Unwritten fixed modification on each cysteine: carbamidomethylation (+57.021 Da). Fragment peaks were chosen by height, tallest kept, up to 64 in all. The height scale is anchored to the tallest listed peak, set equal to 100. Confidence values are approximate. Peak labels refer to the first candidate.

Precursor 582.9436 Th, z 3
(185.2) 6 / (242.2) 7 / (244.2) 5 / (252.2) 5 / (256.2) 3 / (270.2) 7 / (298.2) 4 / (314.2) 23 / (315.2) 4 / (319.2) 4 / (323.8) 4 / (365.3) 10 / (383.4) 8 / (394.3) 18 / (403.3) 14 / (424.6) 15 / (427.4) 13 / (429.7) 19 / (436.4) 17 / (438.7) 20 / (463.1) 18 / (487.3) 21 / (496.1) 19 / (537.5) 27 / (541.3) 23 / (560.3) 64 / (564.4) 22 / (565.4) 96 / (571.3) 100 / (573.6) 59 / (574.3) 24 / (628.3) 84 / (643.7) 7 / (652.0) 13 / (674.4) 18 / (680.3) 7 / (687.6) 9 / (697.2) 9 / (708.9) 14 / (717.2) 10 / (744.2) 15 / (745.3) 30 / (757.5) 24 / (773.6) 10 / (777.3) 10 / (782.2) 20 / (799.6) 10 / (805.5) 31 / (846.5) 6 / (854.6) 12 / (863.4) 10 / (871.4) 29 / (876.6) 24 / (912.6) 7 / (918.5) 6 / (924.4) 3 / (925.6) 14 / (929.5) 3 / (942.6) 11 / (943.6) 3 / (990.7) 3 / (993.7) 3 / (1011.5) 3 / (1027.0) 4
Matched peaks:
185.2 → y1
314.2 → y2
427.4 → y3
541.3 → y4
628.3 → y5
757.5 → y6
871.4 → y7
436.4 → y7^2
942.6 → y8
537.5 → y9^2
298.2 → b2
674.4 → b5
805.5 → b6
403.3 → b6^2
876.6 → b7
438.7 → b7^2
990.7 → b8
496.1 → b8^2
560.3 → b9^2
782.2 → b13^2
799.6 → y13-H2O^2
652.0 → b11-H2O^2
270.2 → a2
943.6 → y8 M+1
Top hit: MR[Label:13C(6)15N(4)]QTFMANESNIER[Label:13C(6)15N(4)]
How sure: 99%
Molecular formula: C58[13C]12H115N15[15N]8O24S2
Precursor mass error: -0.1 ppm
Share of listed intensity explained: 45%
Backbone bonds with an ion: 10 of 13
Protein: Large ribosomal subunit protein uL13 (rplM, A6QJ60)
Protein positions: 1-14
Protein's organism: Staphylococcus aureus
Precursor neutral mass: 1745.809 Da

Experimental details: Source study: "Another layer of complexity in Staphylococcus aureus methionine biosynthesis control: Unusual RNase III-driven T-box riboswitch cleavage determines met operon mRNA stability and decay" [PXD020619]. Sampled organism(s): Staphylococcus aureus subsp. aureus str. Newman. The sample: strain: Newman; material: cells; medium: chemically defined medium without methionine; treatment: methionine addition after methionine deprivation; dose: 10 mM methionine. The digestion used trypsin. Fragment masses are of low resolution, good to about 0.5 m/z.